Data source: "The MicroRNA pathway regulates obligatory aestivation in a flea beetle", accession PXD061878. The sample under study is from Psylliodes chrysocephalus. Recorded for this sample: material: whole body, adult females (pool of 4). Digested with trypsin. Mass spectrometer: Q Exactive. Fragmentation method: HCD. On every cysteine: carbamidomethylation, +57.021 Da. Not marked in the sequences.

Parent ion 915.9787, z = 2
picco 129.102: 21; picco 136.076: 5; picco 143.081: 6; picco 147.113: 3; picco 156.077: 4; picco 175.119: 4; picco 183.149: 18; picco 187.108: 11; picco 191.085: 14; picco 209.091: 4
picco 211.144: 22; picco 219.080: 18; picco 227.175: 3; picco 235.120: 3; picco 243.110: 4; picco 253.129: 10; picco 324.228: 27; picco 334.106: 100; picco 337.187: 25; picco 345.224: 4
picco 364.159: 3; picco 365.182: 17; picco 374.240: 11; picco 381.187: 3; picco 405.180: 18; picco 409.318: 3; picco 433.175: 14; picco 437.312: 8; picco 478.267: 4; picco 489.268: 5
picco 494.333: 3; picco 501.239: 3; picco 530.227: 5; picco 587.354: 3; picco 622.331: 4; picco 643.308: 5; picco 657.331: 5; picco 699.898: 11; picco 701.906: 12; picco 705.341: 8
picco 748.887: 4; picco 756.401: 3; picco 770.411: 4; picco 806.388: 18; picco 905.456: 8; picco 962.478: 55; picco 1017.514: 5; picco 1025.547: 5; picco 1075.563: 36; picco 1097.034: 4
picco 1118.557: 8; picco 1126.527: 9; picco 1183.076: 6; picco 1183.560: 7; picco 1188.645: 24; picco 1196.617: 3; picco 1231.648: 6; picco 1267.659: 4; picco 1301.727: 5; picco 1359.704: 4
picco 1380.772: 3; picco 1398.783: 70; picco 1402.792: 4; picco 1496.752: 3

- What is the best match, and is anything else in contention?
  SMDVPIIIGVTSEDGGLK - near certain

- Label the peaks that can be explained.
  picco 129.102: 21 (y1-H2O); picco 136.076: 5 (none); picco 143.081: 6 (none); picco 147.113: 3 (y1); picco 156.077: 4 (none); picco 175.119: 4 (none); picco 183.149: 18 (PI-CO internal); picco 187.108: 11 (none); picco 191.085: 14 (a2); picco 209.091: 4 (none)
picco 211.144: 22 (PI internal); picco 219.080: 18 (b2); picco 227.175: 3 (II internal); picco 235.120: 3 (none); picco 243.110: 4 (none); picco 253.129: 10 (none); picco 324.228: 27 (PII internal); picco 334.106: 100 (b3); picco 337.187: 25 (none); picco 345.224: 4 (none)
picco 364.159: 3 (none); picco 365.182: 17 (none); picco 374.240: 11 (y4); picco 381.187: 3 (none); picco 405.180: 18 (a4); picco 409.318: 3 (none); picco 433.175: 14 (b4); picco 437.312: 8 (PIII internal); picco 478.267: 4 (none); picco 489.268: 5 (y5)
picco 494.333: 3 (PIIIG internal); picco 501.239: 3 (none); picco 530.227: 5 (b5); picco 587.354: 3 (none); picco 622.331: 4 (none); picco 643.308: 5 (b6); picco 657.331: 5 (none); picco 699.898: 11 (y14 2+); picco 701.906: 12 (none); picco 705.341: 8 (y7)
picco 748.887: 4 (none); picco 756.401: 3 (b7); picco 770.411: 4 (none); picco 806.388: 18 (y8); picco 905.456: 8 (y9); picco 962.478: 55 (y10); picco 1017.514: 5 (none); picco 1025.547: 5 (none); picco 1075.563: 36 (y11); picco 1097.034: 4 (none)
picco 1118.557: 8 (none); picco 1126.527: 9 (none); picco 1183.076: 6 (none); picco 1183.560: 7 (none); picco 1188.645: 24 (y12); picco 1196.617: 3 (none); picco 1231.648: 6 (none); picco 1267.659: 4 (none); picco 1301.727: 5 (y13); picco 1359.704: 4 (none)
picco 1380.772: 3 (y14-H2O); picco 1398.783: 70 (y14); picco 1402.792: 4 (none); picco 1496.752: 3 (none)

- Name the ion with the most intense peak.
  The peak at m/z 334.106 is assigned to b3, which represents the first 3 residues (SMD), charge 1+.

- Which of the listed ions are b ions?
  b2, b3, b4, b5, b6 and b7.

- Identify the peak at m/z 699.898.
  The peak at m/z 699.898 belongs to y14 2+, i.e. the last 14 residues (PIIIGVTSEDGGLK), charge 2+.

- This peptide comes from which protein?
  Carboxylic ester hydrolase (PSYICH_LOCUS3523, A0A9P0CM68), residues 330 to 347.